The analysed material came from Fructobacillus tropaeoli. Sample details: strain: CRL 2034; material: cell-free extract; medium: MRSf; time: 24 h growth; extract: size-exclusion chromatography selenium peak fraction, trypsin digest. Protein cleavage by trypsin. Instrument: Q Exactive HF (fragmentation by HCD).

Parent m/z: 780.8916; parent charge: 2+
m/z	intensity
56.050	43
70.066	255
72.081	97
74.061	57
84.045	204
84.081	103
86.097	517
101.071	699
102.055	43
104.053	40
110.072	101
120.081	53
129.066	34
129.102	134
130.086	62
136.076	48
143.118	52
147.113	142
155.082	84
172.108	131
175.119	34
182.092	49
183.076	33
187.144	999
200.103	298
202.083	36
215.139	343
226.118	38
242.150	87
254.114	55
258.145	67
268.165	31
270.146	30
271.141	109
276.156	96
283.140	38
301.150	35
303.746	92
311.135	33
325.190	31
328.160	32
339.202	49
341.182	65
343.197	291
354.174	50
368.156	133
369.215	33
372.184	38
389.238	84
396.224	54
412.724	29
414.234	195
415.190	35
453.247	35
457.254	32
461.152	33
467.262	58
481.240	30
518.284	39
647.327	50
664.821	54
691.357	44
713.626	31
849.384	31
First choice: TIQAAGGLSDEEIEK, 0.99
Chemical formula: C65H109N17O27; Calculated monoisotopic mass: 1559.7679 Da; Share of listed intensity explained: 73%; Cleavages seen: 9 of 14; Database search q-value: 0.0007; Species: Fructobacillus tropaeoli; Order not shown by the fragments: T1-I2, A5-L8, S9-D10
Matched peaks: [(74.061, "a1"), (84.045, "Imm-E-H2O"), (84.081, "Imm-K-NH3"), (86.097, "Imm-L/I"), (101.071, "Imm-Q"), (102.055, "Imm-E"), (129.066, "int(AG)"), (129.102, "y1-H2O"), (130.086, "y1-NH3"), (147.113, "y1"), (172.108, "int(QA-CO)"), (187.144, "a2"), (200.103, "int(QA)"), (215.139, "b2"), (242.150, "int(IQ)"), (258.145, "y2-H2O"), (271.141, "int(QAA)"), (276.156, "y2"), (325.190, "b3-H2O"), (328.160, "int(QAAG)"), (343.197, "b3"), (389.238, "y3"), (396.224, "b4-H2O"), (414.234, "b4"), (461.152, "int(SDEE)"), (467.262, "b5-H2O"), (518.284, "y4"), (647.327, "y5"), (664.821, "y13-H2O++"), (849.384, "y7")]